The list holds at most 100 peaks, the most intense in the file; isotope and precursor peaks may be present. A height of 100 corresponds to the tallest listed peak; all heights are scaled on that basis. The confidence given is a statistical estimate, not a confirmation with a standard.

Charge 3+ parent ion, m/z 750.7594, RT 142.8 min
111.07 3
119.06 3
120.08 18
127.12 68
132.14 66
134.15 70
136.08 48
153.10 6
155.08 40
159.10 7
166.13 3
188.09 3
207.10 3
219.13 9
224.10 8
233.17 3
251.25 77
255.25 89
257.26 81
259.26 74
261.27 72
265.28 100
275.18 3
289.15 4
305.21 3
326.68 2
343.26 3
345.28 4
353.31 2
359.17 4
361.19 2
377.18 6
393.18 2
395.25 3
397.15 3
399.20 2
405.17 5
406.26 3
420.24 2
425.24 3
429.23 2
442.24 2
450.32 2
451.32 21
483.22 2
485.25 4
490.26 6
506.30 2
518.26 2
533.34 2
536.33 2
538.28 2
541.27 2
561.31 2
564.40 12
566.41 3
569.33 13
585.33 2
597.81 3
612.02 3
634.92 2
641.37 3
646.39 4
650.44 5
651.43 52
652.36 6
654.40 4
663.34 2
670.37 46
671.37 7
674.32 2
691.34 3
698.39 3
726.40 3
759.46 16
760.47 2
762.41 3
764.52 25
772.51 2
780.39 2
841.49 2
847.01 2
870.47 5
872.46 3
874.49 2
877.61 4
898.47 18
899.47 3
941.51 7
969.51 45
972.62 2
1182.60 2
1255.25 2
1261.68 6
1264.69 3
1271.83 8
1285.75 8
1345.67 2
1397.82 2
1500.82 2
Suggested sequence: [TMTpro]-TYTPMAPGSYLISIK[TMTpro] (confidence 0.99)
Mods: a TMTpro tag on the N-terminus and a TMTpro tag on K15
Chemical formula: C92[13C]14H170N18[15N]4O28S
Calculated monoisotopic mass: 2249.2627 Da
Precursor mass error: -2.8 ppm
Bonds covered: 10 of 14
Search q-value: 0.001
Cleavage: one end was not made by the enzyme
Residues the ladder does not order: P4-M5, P7-Y10
Peak identities:
127.12	reporter
132.14	reporter
134.15	reporter
136.08	immonium Y
305.21	tag ion
406.26	b(1)
451.32	y(1)
518.26	internal PGSYL
564.40	y(2)
569.33	b(2)
651.43	y(3)
652.36	b(3)-H2O
670.37	b(3)
671.37	b(3) isotope
764.52	y(4)
841.49	y(13)++
877.61	y(5)
898.47	b(5)
899.47	b(5) isotope
941.51	a(6)
969.51	b(6)

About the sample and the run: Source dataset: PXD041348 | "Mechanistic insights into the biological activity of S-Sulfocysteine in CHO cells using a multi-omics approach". Sample from Cricetulus griseus. Protease used: trypsin. Source instrument: timsTOF Pro.